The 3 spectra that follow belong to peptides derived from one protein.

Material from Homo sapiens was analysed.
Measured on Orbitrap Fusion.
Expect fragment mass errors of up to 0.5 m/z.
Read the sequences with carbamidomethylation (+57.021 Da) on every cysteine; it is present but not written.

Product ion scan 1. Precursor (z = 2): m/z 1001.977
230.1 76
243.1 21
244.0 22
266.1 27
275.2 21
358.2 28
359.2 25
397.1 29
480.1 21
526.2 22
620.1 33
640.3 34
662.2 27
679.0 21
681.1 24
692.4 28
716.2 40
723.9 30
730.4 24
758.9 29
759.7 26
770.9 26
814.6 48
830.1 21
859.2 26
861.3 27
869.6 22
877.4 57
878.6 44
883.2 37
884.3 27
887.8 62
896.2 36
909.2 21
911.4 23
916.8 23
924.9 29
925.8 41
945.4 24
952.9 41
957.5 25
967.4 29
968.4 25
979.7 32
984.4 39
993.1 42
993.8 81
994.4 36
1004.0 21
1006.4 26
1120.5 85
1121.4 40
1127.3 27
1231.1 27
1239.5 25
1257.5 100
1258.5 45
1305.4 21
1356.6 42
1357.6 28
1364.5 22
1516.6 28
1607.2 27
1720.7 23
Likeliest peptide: TQEQCVHNETK(+8.01)NELEK(+8.01) (0.99)
Fragment ions:
ion	m/z
b2	230.1
y2-18	266.1
y3	397.1
y4	526.2
y5	640.3
y11(2+)	679.0
y12(2+)	758.9
y7	877.4
b7	883.2
b7 13C	884.3
y14(2+)	887.8
b15(2+)	924.9
parent-18(2+)	993.1
parent-17(2+)	993.8
y8	1006.4
y9	1120.5
y9 13C	1121.4
y10-18	1239.5
y10	1257.5
y10 13C	1258.5
y11	1356.6
y11 13C	1357.6
y12	1516.6

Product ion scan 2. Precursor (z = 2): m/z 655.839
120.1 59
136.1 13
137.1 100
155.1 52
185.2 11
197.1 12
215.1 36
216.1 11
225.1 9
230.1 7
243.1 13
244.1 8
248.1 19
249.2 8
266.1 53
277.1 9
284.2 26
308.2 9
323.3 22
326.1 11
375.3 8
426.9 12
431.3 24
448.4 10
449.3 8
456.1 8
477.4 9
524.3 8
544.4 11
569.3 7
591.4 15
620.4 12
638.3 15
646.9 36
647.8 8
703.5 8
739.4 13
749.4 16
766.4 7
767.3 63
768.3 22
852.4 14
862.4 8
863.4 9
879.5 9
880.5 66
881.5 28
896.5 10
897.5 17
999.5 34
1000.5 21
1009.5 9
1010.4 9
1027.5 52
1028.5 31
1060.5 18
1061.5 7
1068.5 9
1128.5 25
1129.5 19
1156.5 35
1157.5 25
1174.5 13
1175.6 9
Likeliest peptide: ELDR(+10.01)NELFEK(+8.01) (0.99)
Fragment ions:
ion	m/z
imm(F)	120.1
y1-18	137.1
y1	155.1
a2	215.1
b2-18	225.1
b2	243.1
y2-18	266.1
y2	284.2
b6-18(2+)	375.3
y3	431.3
y7(2+)	477.4
b4	524.3
y4	544.4
y9(2+)	591.4
b5-18	620.4
b5	638.3
parent-18(2+)	646.9
b6-18	749.4
b6	767.3
b6 13C	768.3
a7	852.4
b7-18	862.4
b7-17	863.4
b7	880.5
b7 13C	881.5
b8-18	1009.5
b8-17	1010.4
b8	1027.5
b8 13C	1028.5
y8	1068.5
a9	1128.5
b9	1156.5
b9 13C	1157.5

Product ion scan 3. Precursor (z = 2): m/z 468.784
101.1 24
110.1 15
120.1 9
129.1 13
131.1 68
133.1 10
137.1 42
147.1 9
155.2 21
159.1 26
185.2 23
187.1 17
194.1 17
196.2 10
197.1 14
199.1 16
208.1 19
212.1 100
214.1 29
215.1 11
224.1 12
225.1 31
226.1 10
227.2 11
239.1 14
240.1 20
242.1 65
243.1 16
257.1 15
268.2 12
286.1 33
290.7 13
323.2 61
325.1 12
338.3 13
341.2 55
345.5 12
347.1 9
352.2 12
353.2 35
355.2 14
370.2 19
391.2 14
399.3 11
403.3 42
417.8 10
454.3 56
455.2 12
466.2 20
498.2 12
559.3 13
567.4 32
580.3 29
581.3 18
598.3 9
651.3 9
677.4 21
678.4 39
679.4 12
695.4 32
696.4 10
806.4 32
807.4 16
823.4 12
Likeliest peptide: IQQIIEGK(+8.01) (0.99)
Fragment ions:
ion	m/z
y1-18	137.1
y1	155.2
y2-18	194.1
y2	212.1
a2	214.1
b2-18	224.1
b2-17	225.1
b2	242.1
y3-18	323.2
y3	341.2
b3-18	352.2
b3-17	353.2
b3	370.2
y4	454.3
y4 13C	455.2
b4-17	466.2
y5	567.4
y6-18	677.4
y6	695.4
y6 13C	696.4
y7	823.4

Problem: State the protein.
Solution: Dynamin-like GTPase OPA1, mitochondrial (OPA1, O60313).

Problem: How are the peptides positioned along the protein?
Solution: IQQIIEGK (482-489), ELDRNELFEK (587-596), TQEQCVHNETKNELEK (782-797).

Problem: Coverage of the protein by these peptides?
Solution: Covered: 34 of 960 residues = 4%.